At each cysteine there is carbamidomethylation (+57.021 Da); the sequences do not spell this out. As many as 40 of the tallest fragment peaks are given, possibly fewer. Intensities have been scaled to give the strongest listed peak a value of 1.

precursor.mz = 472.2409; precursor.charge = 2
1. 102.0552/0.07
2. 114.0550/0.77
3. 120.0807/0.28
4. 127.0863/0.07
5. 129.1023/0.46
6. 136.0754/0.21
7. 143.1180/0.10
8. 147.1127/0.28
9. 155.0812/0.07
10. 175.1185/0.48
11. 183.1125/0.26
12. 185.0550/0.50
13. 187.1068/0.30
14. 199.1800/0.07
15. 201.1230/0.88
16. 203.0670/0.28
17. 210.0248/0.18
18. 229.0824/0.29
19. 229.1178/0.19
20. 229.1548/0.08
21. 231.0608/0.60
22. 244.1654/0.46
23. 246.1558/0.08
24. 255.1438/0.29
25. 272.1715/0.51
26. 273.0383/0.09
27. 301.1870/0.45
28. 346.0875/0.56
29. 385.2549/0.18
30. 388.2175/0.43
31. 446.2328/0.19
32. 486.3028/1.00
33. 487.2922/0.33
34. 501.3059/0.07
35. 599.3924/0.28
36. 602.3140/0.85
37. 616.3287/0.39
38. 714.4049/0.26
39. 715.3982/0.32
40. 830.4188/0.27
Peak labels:
147.11,y1 +K
244.17,y2 +P
301.19,y3 +G
388.22,y4 +S
501.31,y5 +I
616.33,y6 +D
715.40,y7 +V
830.42,y8 +D
114.06,b1 +[+42.0106]-A
229.08,b2 +D
129.10,y1-H2O
First choice: [+42.0106]-ADVDISGPK 99%
Mass error: +1.5 ppm; Protein's organism: Homo sapiens; Neutral mass: 942.467 Da; Order taken from the database: none

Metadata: Derived from Homo sapiens. Experimental condition: run type: fraction series; material: post-mortem brain tissue; clinical group: dementia; fraction: ERLIC fraction 16. Protease for the digest: trypsin. Frag. method: HCD.